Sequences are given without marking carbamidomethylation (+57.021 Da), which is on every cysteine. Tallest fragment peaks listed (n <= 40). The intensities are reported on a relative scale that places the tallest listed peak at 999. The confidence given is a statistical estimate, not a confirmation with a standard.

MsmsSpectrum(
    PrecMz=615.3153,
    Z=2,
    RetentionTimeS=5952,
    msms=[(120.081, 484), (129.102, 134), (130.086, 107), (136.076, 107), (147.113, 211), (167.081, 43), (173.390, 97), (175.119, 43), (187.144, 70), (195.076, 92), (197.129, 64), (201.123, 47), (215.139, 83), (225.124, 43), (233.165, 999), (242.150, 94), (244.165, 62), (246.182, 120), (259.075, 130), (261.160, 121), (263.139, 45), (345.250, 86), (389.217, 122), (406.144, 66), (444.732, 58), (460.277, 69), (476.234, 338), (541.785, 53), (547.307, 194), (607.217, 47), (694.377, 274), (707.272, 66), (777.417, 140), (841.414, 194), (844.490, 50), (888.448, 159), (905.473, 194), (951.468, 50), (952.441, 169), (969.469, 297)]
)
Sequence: FIQM[Oxidation]FSDVVK, 99%
Modifications: oxidation on M4 | Chemical formula: C57H88N12O16S | Monoisotopic mass: 1228.6162 Da | Precursor mass error: -0.1 ppm | Share of listed intensity explained: 76% | Backbone bonds with an ion: 9 of 9 | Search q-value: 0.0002 | Neutral mass: 1228.616 Da | Order not fixed by the main ion series: none
Peak labels: imm(F) at 120.081 | y1-18 at 129.102 | y1-17 at 130.086 | y1 at 147.113 | a2 at 233.165 | IQ internal at 242.150 | y2 at 246.182 | b2 at 261.160 | y3 at 345.250 | b3 at 389.217 | y4 at 460.277 | y8-18^2+ at 476.234 | y9^2+ at 541.785 | y5 at 547.307 | y6 at 694.377 | y7-64 at 777.417 | y7 at 841.414 | y8-64 at 905.473 | y8-18 at 951.468 | y8-17 at 952.441 | y8 at 969.469

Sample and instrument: Label-free metaproteomics of stool microbes from healthy volunteers and ulcerative colitis patients, run in parallel with 16S rRNA sequencing, to find proteins differing between the groups. A subset of samples was also enriched with a biotinylated fluorophosphonate probe to profile active serine hydrolases. The sample: organism: human gut microbiota; material: fecal microbes (stool). The sample was digested using trypsin. Spectra were acquired by HCD fragmentation; the instrument was Orbitrap Fusion.